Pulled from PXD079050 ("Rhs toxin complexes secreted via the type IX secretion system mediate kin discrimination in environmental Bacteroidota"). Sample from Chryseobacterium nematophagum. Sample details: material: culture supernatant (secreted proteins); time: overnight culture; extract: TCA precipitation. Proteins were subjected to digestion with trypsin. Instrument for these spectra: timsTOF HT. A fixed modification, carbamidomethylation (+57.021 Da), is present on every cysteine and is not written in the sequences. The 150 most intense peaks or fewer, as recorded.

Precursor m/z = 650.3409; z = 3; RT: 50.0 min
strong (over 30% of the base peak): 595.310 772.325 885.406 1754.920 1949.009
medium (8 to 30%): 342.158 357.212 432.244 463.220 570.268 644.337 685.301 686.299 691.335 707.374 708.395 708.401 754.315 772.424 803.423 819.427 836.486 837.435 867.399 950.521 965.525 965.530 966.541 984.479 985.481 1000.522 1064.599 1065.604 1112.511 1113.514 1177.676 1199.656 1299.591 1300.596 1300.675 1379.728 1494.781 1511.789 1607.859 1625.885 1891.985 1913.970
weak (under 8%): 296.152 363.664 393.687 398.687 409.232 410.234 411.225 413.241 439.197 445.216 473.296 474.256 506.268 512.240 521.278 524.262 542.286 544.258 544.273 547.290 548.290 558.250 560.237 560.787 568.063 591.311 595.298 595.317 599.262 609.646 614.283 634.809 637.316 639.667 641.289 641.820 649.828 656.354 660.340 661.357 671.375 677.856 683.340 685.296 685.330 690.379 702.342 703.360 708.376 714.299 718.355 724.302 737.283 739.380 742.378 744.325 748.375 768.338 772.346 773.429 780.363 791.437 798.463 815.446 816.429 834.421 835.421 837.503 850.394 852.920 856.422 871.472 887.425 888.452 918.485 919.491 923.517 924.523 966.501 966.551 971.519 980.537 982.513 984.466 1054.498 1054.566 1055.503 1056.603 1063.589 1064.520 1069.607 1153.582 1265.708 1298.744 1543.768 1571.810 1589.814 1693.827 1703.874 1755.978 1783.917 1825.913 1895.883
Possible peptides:
#1 GHFLDDSLVEKLYGEVK (confidence 0.99)
Formula: C89H137N21O28 | Calculated monoisotopic mass: 1947.9942 Da | Precursor mass error: +3.4 ppm | Share of listed intensity explained: 44% | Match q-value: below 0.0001 | Precursor neutral mass: 1948.001 Da | Order taken from the database: G14-K17
Annotated peaks:
  342.158 b3
  357.212 y3-18
  432.244 y4
  463.220 int(LYGE)
  474.256 y8-18(2+)
  570.268 b5
  595.310 y5
  644.337 prec-18(3+)
  677.856 b12(2+)
  685.296 b6
  690.379 y12(2+)
  708.395 y6
  739.380 y13-17(2+)
  754.315 b7-18
  772.325 b7
  836.486 y7
  867.399 b8-18
  885.406 b8
  965.530 y8
  966.541 y8 13C
  984.479 b9
  985.481 b9 13C
  1064.599 y9
  1065.604 y9 13C
  1177.676 y10
  1379.728 y12
  1494.781 y13
  1607.859 y14
  1754.920 y15
  1891.985 y16
  1949.009 prec